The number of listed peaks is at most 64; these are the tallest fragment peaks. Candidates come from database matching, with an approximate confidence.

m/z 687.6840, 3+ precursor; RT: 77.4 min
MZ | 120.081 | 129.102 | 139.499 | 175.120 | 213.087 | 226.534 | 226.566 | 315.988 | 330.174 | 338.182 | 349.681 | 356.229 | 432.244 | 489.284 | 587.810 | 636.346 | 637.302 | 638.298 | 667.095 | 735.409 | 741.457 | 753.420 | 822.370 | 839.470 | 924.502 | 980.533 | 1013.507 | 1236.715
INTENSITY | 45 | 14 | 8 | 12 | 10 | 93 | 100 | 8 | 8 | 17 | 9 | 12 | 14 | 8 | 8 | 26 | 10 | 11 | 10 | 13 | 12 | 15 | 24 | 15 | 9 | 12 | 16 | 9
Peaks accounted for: y1 +R (175.120); y2 +Y (338.182); y5 +PSD (637.302); y7 +AN (822.370); b6++ (349.681); b9 +LSD (1013.507)
Leading candidate: REANNLLSDILANPSDYR
Confidence: 90%
PTMs: none
Chemical formula: C87H141N27O31
Calculated mass: 2060.0287 Da
Error: +0.7 ppm
Intensity explained: 16%
From protein: Cytochrome P450 (FOMPIDRAFT_1050052, S8E4B0)
Position in protein: 157-174
Neutral mass: 2060.030 Da

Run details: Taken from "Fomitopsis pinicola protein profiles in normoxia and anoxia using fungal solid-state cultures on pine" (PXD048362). The origin of the sample is Fomitopsis pinicola. The protease used was trypsin. The spectra were recorded on Orbitrap Exploris 480.